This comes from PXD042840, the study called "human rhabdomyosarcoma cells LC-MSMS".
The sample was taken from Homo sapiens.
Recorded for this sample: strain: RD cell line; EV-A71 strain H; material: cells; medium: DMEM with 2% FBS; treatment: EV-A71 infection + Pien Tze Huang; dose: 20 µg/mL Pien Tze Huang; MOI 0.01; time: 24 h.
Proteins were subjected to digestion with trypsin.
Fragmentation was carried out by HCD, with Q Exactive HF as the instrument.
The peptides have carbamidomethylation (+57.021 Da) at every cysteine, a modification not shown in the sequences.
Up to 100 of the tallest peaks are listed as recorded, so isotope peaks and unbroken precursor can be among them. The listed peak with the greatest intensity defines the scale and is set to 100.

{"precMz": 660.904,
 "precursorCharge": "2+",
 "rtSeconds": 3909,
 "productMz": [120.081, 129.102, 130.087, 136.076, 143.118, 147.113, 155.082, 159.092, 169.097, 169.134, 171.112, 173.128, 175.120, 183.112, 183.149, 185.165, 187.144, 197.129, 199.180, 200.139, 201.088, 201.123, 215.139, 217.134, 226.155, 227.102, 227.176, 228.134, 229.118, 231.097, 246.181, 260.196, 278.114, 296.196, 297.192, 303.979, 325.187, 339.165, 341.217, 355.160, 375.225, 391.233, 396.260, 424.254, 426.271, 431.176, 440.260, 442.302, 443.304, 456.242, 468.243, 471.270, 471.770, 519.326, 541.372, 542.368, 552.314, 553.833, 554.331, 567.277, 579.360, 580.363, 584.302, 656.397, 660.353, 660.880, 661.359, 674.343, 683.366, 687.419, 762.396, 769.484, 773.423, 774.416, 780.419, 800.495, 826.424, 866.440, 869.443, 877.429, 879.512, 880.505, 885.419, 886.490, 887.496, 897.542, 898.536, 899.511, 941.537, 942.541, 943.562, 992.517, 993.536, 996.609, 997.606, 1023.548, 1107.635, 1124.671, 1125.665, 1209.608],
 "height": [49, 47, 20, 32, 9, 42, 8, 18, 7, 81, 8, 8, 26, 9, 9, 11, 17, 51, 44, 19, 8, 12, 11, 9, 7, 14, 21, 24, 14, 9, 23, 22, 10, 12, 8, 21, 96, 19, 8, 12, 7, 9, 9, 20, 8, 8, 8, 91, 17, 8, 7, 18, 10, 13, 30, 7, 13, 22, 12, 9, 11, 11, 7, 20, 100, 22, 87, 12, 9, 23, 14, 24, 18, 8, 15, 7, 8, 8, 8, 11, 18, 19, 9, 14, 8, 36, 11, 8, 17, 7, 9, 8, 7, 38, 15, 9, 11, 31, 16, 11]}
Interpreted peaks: 147.113 y1, 246.181 y2, 442.302 y4, 541.372 y5, 656.397 y6, 769.484 y7, 897.542 y8, 996.609 y9, 1124.671 y10, 197.129 b2, 325.187 b3, 424.254 b4, 552.314 b5, 780.419 b7, 129.102 y1-H2O, 130.087 y1-NH3, 880.505 y8-NH3, 1107.635 y10-NH3, 553.833 y10-H2O^2, 169.134 a2, 297.192 a3, 396.260 a4, 200.139 int(VQ-CO), 201.123 int(LD-CO), 228.134 int(VQ), 229.118 int(LD), 296.196 int(VPV), 341.217 int(VQL), 456.242 int(VQLD), 443.304 y4 13C, 554.331 y10-H2O^2 13C, 997.606 y9 13C, 1125.665 y10 13C
Shortlist:
- PVQVQLDVPVVK (0.99)
Calculated monoisotopic mass: 1319.7813 Da
Intensity explained: 47%
Backbone bonds with an ion: 9 of 11
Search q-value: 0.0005
From protein: Regulator of chromosome condensation (RCC1, P18754)
Position in protein: 165-176
Species: Homo sapiens
Precursor neutral mass: 1319.793 Da
Cleavage: one end was not made by the enzyme
Order not fixed by the main ion series: P1-V2, P9-V10